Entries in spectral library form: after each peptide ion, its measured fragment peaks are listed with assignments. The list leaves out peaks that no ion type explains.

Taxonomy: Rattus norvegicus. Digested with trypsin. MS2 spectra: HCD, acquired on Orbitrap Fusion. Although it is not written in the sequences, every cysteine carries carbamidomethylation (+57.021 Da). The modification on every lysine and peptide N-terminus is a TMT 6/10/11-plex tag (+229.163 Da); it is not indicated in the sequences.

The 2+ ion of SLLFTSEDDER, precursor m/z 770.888
120.081: 6 <imm(F)>
158.092: 7 <y1-NH3>
175.119: 38 <y1>
217.082: 5 <internal SE>
230.170: 33 <cleaved tag>
286.151: 6 <y2-H2O>
287.135: 7 <y2-NH3>
289.207: 12 <a1>
304.162: 100 <y2>
317.202: 35 <b1>
402.162: 3 <y3-NH3>
402.292: 15 <a2>
412.276: 4 <b2-H2O>
419.189: 20 <y3>
430.287: 39 <b2>
515.376: 9 <a3>
534.216: 6 <y4>
543.371: 41 <b3>
662.444: 6 <a4>
690.439: 19 <b4>
750.290: 4 <y6>
773.477: 3 <b5-H2O>
791.486: 8 <b5>
851.337: 6 <y7>
860.508: 3 <b6-H2O>
878.519: 3 <b6>
998.405: 10 <y8>
1111.489: 9 <y9>
1122.587: 5 <b8>
1224.572: 5 <y10>
1237.614: 9 <b9>
How sure: 99%

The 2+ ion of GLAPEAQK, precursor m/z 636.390
230.170: 100 <cleaved tag>
376.276: 32 <y1>
487.308: 5 <y2-NH3>
504.335: 15 <y2>
540.371: 23 <a4>
568.367: 15 <b4>
575.372: 24 <y3>
669.415: 21 <a5>
697.409: 49 <b5>
704.415: 12 <y4>
740.452: 14 <a6>
768.446: 24 <b6>
868.510: 10 <a7>
896.505: 19 <b7>
How sure: 90%

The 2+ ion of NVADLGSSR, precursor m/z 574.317
158.092: 18 <y1-NH3>
175.119: 28 <y1>
230.170: 75 <cleaved tag>
245.124: 15 <y2-NH3>
286.140: 8 <internal VAD>
316.218: 10 <a1>
332.156: 7 <y3-NH3>
344.213: 42 <b1>
389.178: 9 <y4-NH3>
406.204: 8 <y4>
415.287: 16 <a2>
443.282: 28 <b2>
501.278: 9 <y5-H2O>
502.262: 9 <y5-NH3>
514.322: 23 <b3>
519.288: 100 <y5>
565.311: 7 <parent-H2O++>
629.345: 98 <b4>
634.315: 7 <y6>
705.351: 13 <y7>
742.428: 10 <b5>
799.450: 15 <b6>
804.419: 9 <y8>
How sure: 99%

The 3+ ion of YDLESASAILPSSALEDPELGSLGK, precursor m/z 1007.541
185.092: 14 <internal PS>
199.107: 16 <internal PE-CO>
227.102: 34 <internal PE>
230.170: 61 <cleaved tag>
254.113: 27 <internal PSS-H2O>
272.124: 12 <internal PSS>
342.129: 13 <internal EDP>
343.161: 23 <internal PSSA>
376.276: 34 <y1>
433.298: 78 <y2>
456.245: 13 <internal PSSAL>
508.261: 63 <b2>
546.382: 30 <y3>
621.345: 37 <b3>
633.414: 31 <y4>
690.435: 73 <y5>
722.392: 13 <a4>
750.388: 92 <b4>
803.519: 31 <y6>
819.409: 23 <b5-H2O>
837.420: 43 <b5>
890.445: 12 <b6-H2O>
908.457: 39 <b6>
977.478: 64 <b7-H2O>
995.489: 71 <b7>
1029.615: 100 <y8>
1038.530: 16 <a8>
1048.515: 64 <b8-H2O>
1066.526: 100 <b8>
1144.642: 13 <y9>
1179.610: 58 <b9>
1292.694: 22 <b10>
How sure: 99%